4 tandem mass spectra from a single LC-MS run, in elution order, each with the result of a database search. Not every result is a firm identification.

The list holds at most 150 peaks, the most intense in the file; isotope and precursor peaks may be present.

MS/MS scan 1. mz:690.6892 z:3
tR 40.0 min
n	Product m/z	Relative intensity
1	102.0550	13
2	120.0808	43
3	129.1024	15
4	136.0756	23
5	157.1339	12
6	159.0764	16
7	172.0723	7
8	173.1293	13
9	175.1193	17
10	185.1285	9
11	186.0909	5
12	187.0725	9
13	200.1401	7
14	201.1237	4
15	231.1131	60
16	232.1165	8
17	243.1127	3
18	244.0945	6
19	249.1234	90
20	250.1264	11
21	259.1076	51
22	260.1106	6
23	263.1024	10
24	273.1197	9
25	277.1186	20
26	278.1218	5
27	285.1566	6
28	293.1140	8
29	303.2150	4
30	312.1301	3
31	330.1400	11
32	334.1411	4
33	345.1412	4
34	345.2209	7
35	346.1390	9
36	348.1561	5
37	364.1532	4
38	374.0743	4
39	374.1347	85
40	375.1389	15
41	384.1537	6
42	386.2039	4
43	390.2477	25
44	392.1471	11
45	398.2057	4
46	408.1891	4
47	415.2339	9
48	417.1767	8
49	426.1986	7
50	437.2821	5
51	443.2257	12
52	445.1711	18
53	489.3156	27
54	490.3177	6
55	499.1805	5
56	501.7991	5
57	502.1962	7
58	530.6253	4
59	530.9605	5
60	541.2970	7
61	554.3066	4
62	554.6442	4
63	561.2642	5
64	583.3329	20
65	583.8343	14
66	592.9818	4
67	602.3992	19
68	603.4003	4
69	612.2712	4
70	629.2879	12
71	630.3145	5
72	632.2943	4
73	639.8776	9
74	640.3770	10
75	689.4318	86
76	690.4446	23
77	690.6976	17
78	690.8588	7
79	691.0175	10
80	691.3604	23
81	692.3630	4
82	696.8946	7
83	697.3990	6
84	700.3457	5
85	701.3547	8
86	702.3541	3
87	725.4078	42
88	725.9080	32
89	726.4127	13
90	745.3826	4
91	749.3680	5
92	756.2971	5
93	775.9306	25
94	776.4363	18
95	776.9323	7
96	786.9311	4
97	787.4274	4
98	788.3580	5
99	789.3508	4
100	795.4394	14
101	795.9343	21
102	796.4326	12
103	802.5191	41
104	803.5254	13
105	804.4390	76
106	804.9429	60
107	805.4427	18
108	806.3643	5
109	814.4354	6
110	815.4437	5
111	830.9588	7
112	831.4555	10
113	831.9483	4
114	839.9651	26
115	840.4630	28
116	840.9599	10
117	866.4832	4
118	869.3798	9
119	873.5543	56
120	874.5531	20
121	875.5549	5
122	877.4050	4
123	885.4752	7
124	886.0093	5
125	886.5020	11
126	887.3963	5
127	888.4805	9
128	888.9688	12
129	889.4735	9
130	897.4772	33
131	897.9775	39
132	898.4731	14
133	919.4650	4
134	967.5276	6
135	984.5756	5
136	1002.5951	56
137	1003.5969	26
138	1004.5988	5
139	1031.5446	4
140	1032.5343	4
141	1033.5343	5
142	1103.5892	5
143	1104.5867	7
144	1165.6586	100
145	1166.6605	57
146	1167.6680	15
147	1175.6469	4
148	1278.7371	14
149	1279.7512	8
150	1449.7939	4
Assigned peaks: 102.0550 a1 | 120.0808 imm(F) | 136.0756 imm(Y) | 157.1339 int(AI-CO) | 159.0764 int(GT) | 172.0723 int(GN) | 173.1293 int(IS-CO) | 175.1193 y1 | 185.1285 int(AI) | 187.0725 int(DA) | 201.1237 int(IS) | 244.0945 int(DAG) | 249.1234 a2 | 250.1264 a2 13C | 259.1076 b2-H2O | 260.1106 b2-H2O 13C | 263.1024 int(FD) | 273.1197 int(TGN) | 277.1186 b2 | 278.1218 b2 13C | 285.1566 int(GNI) | 293.1140 int(YE) | 303.2150 y2 | 330.1400 int(GTGN) | 334.1411 int(FDA) | 345.1412 int(DAGT) | 345.2209 y6^2+ | 364.1532 a3 | 374.1347 b3-H2O | 375.1389 b3-H2O 13C | 386.2039 int(TGNI) | 390.2477 y3 | 392.1471 b3 | 437.2821 y8^2+ | 445.1711 b4-H2O | 489.3156 y4 | 490.3177 y4 13C | 501.7991 y9^2+ | 502.1962 b5-H2O | 583.3329 y10^2+ | 583.8343 y10^2+ 13C | 602.3992 y5 | 603.4003 y5 13C | 639.8776 y11^2+ | 640.3770 y11^2+ 13C | 696.8946 y12^2+ | 697.3990 y12^2+ 13C | 725.4078 y13^2+ | 725.9080 y13^2+ 13C | 726.4127 y13^2+ 13C2 | 775.9306 y14^2+ | 776.4363 y14^2+ 13C | 776.9323 y14^2+ 13C2 | 795.4394 y15-H2O^2+ | 795.9343 y15-NH3^2+ | 796.4326 y15-NH3^2+ 13C | 802.5191 y7 | 803.5254 y7 13C | 804.4390 y15^2+ | 804.9429 y15^2+ 13C | 805.4427 y15^2+ 13C2 | 830.9588 y16-H2O^2+ | 831.4555 y16-NH3^2+ | 839.9651 y16^2+ | 840.4630 y16^2+ 13C | 840.9599 y16^2+ 13C2 | 873.5543 y8 | 874.5531 y8 13C | 875.5549 y8 13C2 | 887.3963 b9-H2O | 888.4805 y17-H2O^2+ | 888.9688 y17-NH3^2+ | 889.4735 y17-NH3^2+ 13C | 897.4772 y17^2+ | 897.9775 y17^2+ 13C | 898.4731 y17^2+ 13C2 | 984.5756 y9-H2O | 1002.5951 y9 | 1003.5969 y9 13C | 1004.5988 y9 13C2 | 1165.6586 y10 | 1166.6605 y10 13C | 1167.6680 y10 13C2 | 1278.7371 y11 | 1279.7512 y11 13C | 1449.7939 y13
Matches:
#1 EFDAGTGNIYEAISIVSKR (very high, 99%)

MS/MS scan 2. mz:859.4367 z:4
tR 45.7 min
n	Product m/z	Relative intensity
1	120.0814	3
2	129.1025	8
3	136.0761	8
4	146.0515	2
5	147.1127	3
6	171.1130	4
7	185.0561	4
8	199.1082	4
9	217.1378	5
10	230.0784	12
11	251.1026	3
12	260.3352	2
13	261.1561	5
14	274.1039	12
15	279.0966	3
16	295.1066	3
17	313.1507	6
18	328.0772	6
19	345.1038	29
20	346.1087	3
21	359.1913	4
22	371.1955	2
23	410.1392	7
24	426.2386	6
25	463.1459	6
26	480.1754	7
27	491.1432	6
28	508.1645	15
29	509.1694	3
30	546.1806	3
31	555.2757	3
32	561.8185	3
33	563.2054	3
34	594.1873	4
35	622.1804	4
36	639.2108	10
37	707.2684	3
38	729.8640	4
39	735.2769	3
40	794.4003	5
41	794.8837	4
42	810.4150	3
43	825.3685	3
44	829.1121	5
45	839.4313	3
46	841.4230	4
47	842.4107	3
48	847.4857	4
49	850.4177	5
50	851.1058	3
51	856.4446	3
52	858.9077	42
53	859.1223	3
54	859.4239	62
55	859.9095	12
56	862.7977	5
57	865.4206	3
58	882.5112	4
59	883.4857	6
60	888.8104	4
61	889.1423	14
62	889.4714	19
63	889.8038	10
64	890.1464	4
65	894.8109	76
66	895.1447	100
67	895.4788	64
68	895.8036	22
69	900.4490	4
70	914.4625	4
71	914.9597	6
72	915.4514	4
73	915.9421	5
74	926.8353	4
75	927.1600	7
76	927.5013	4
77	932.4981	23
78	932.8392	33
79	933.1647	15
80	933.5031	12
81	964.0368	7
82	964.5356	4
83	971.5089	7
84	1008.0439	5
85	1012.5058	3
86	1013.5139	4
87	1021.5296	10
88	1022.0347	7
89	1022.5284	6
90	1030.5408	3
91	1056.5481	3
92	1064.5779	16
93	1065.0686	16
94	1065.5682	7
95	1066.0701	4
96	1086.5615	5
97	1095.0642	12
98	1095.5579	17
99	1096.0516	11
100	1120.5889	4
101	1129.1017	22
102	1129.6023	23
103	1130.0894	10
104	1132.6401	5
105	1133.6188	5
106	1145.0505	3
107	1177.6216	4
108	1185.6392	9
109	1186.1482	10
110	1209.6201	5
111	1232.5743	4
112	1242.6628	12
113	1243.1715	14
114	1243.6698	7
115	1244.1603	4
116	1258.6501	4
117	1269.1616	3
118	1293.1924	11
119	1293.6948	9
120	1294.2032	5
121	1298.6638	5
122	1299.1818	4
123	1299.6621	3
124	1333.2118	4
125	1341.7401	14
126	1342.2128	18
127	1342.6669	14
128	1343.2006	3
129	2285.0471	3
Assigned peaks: 129.1025 y1-H2O | 136.0761 imm(Y) | 147.1127 y1 | 171.1130 int(PT-CO) | 199.1082 int(PT) | 230.0784 b2 | 251.1026 int(SY) | 261.1561 y2 | 279.0966 int(DY) | 313.1507 int(PTN) | 328.0772 b3-NH3 | 345.1038 b3 | 346.1087 b3 13C | 410.1392 int(DYM) | 426.2386 int(LPTN) | 480.1754 a4 | 491.1432 b4-NH3 | 508.1645 b4 | 509.1694 b4 13C | 555.2757 int(PTNLE) | 561.8185 y9^2+ | 622.1804 b5-NH3 | 639.2108 b5 | 735.2769 b6-NH3 | 882.5112 y15^2+ | 894.8109 y23^3+ | 895.1447 y23^3+ 13C | 895.4788 y23^3+ 13C2 | 932.4981 y24^3+ | 932.8392 y24^3+ 13C | 964.0368 y16^2+ | 964.5356 y16^2+ 13C | 1030.5408 y26^3+ | 1064.5779 y18^2+ | 1120.5889 y19-NH3^2+ | 1129.1017 y19^2+ | 1129.6023 y19^2+ 13C | 1185.6392 y20^2+ | 1186.1482 y20^2+ 13C | 1242.6628 y21^2+ | 1243.1715 y21^2+ 13C | 1243.6698 y21^2+ 13C2 | 1293.1924 y22^2+ | 1293.6948 y22^2+ 13C | 1294.2032 y22^2+ 13C2 | 1333.2118 y23-NH3^2+
Matches:
#1 DNDYMLPTNLENSYATLLKDRITSIQYNK with an M+1 precursor (high, 90%)

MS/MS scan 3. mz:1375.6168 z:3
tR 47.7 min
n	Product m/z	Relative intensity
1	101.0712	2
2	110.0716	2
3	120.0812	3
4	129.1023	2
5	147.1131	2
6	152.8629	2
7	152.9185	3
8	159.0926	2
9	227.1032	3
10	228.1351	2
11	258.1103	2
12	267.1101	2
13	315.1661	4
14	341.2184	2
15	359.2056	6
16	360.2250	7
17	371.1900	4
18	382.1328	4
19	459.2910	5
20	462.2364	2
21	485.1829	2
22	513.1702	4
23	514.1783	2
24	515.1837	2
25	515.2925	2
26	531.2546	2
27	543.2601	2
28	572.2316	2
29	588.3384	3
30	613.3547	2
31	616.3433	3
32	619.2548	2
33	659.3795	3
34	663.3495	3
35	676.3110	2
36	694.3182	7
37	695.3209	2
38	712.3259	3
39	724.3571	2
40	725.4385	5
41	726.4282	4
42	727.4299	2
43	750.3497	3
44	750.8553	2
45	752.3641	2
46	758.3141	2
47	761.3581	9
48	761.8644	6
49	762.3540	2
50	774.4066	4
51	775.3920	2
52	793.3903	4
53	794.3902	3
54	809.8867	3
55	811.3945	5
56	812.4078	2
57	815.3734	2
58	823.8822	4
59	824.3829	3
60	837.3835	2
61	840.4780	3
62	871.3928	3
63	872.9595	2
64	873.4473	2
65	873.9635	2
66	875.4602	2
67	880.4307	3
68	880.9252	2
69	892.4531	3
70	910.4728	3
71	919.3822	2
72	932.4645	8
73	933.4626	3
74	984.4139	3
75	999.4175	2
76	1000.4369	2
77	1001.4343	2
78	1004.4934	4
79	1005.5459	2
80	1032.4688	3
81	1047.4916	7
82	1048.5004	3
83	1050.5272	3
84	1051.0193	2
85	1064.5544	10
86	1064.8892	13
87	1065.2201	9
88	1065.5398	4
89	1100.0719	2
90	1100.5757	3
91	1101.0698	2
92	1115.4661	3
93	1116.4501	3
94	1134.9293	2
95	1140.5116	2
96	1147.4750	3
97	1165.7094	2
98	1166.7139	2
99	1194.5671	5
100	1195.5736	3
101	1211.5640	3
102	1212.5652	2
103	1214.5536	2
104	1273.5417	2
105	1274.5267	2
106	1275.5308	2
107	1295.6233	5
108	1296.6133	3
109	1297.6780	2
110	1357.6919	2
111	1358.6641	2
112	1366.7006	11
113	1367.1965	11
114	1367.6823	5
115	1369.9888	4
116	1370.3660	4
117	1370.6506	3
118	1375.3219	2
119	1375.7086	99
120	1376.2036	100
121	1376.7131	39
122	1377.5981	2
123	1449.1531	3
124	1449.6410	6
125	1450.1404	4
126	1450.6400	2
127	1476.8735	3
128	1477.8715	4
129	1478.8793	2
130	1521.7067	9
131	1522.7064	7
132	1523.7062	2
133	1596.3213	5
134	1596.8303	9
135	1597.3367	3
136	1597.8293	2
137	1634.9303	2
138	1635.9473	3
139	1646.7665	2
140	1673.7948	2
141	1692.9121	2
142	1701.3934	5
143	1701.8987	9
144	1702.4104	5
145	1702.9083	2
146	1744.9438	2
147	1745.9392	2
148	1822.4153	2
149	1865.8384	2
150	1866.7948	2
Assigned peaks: 101.0712 imm(Q) | 120.0812 imm(F) | 129.1023 y1-H2O | 147.1131 y1 | 159.0926 imm(W) | 315.1661 b3 | 360.2250 y3 | 459.2910 y4 | 462.2364 b4 | 531.2546 b5-H2O | 588.3384 y5 | 659.3795 y6 | 694.3182 b6-H2O | 695.3209 b6-H2O 13C | 712.3259 b6 | 752.3641 y14-H2O^2+ | 761.3581 y14^2+ | 761.8644 y14^2+ 13C | 774.4066 y7 | 793.3903 b7-H2O | 794.3902 b7-H2O 13C | 811.3945 b7 | 875.4602 y8 | 892.4531 b8-H2O | 910.4728 b8 | 932.4645 y9 | 933.4626 y9 13C | 1047.4916 y10 | 1048.5004 y10 13C | 1194.5671 y11 | 1195.5736 y11 13C | 1211.5640 b11 | 1212.5652 b11 13C | 1295.6233 y12 | 1521.7067 y14 | 1522.7064 y14 13C | 1523.7062 y14 13C2 | 1865.8384 y18
Matches:
#1 SVQFSYVVDGEPENFM[Oxidation]WNIDGGDPETFDGTDAEVNVK with an M+1 precursor (moderate, 80%)
#2 SVQFSYVVDGEPENFMW[Oxidation]NIDGGDPETFDGTDAEVNVK with an M+1 precursor (very low, 10%)
#3 SVQFSYVVDGEPENFM[Oxidation]WN[Deamidated]IDGGDPETFDGTDAEVNVK (very low, 5%)

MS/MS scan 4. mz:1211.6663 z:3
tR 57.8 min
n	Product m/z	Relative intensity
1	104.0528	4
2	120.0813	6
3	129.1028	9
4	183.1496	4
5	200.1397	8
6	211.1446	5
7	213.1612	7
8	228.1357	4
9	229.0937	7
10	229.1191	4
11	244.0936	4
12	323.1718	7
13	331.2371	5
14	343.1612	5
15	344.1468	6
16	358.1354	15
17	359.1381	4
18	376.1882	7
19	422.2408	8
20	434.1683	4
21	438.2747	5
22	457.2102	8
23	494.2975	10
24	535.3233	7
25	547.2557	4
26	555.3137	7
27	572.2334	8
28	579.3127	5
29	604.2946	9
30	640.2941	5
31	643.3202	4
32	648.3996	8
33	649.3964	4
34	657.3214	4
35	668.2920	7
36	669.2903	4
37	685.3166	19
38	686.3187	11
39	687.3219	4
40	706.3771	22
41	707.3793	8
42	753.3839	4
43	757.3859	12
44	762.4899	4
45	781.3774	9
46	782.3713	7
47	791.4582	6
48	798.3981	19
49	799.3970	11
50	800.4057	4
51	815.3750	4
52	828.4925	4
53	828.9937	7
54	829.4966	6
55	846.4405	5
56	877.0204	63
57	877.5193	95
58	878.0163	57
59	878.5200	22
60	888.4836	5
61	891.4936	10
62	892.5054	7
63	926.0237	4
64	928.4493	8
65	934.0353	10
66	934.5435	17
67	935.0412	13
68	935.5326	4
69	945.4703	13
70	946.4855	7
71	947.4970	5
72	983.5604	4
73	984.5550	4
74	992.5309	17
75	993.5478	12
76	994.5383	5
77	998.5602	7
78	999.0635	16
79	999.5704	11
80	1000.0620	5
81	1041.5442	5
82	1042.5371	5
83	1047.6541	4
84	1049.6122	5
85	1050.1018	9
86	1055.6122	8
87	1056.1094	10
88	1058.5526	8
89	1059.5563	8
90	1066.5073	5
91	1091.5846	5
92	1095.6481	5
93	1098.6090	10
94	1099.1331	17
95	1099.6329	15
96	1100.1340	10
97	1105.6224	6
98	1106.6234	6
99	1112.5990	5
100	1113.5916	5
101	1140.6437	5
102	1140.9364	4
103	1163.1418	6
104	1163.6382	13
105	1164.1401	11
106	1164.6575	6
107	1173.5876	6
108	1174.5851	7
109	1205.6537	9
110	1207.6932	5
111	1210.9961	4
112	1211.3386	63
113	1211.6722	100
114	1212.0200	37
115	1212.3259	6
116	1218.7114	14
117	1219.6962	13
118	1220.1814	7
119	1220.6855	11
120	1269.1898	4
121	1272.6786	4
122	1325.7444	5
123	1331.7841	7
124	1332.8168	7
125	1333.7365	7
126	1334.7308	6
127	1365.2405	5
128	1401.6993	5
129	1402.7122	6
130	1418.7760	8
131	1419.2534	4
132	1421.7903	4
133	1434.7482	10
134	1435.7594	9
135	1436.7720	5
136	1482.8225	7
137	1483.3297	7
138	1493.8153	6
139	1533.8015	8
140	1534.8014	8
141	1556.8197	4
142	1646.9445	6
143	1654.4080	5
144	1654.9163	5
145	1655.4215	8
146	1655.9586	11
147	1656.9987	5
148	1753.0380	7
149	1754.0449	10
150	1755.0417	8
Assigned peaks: 104.0528 imm(M) | 129.1028 y1-H2O | 213.1612 b2 | 555.3137 b5 | 579.3127 y5 | 791.4582 y7 | 888.4836 y16^2+ | 1049.6122 b18^2+ | 1095.6481 b9 | 1099.1331 b19^2+ | 1099.6329 b19^2+ 13C | 1100.1340 b19^2+ 13C2 | 1112.5990 y20^2+ | 1140.6437 b20-H2O^2+ | 1205.6537 precursor-NH3^3+ | 1207.6932 b10-NH3 | 1211.3386 precursor^3+ | 1211.6722 precursor^3+ 13C | 1269.1898 y23^2+ | 1418.7760 y25^2+ | 1482.8225 y26^2+ | 1483.3297 y26^2+ 13C
Matches:
#1 VILNDIKWIEALGDYIKLVTDEAN[Deamidated]IVILSTMK with an M+1 precursor (low, 40%)
#2 VILNDIKWIEALGDYIKLVTDEANIVILSTMK with an M+2 precursor (very low, 25%)
#3 another sequence or form (very low, 35%)

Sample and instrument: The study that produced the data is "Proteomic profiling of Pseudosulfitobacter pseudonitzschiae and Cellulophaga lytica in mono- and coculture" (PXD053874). Species listed for the study: Cellulophaga lytica and Pseudosulfitobacter pseudonitzschiae. Conditions of this sample: material: cells from agar colonies; medium: RMAR agar (1.2% agar). Protein digestion was performed with trypsin. Note that the data were acquired on Orbitrap Exploris 480 with HCD fragmentation.